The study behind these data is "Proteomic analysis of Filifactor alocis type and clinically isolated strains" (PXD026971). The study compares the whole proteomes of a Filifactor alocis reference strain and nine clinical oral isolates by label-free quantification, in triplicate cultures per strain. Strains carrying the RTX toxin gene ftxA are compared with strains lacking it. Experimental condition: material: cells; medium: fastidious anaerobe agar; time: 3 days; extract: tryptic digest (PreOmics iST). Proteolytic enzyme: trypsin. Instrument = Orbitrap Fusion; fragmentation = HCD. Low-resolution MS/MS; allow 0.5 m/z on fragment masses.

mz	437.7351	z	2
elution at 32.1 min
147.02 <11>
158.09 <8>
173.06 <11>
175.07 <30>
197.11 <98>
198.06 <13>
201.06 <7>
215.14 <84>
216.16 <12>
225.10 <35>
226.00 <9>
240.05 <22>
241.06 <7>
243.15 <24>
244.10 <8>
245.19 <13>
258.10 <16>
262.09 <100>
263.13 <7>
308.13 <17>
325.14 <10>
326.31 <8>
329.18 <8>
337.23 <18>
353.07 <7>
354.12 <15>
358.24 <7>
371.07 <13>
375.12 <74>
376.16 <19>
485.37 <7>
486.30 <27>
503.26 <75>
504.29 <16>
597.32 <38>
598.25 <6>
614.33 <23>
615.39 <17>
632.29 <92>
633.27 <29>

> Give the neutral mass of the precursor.
It comes to 873.456 Da, via (m/z − 1.00728) × 2.

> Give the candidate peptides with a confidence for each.
#1 ELEQISR (very high, 99%)

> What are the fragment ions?
175.07 = y1, 262.09 = y2, 375.12 = y3, 503.26 = y4, 632.29 = y5, 243.15 = b2, 158.09 = y1-NH3, 358.24 = y3-NH3, 485.37 = y4-H2O, 614.33 = y5-H2O, 225.10 = b2-H2O, 354.12 = b3-H2O, 215.14 = a2, 376.16 = y3 13C, 504.29 = y4 13C, 633.27 = y5 13C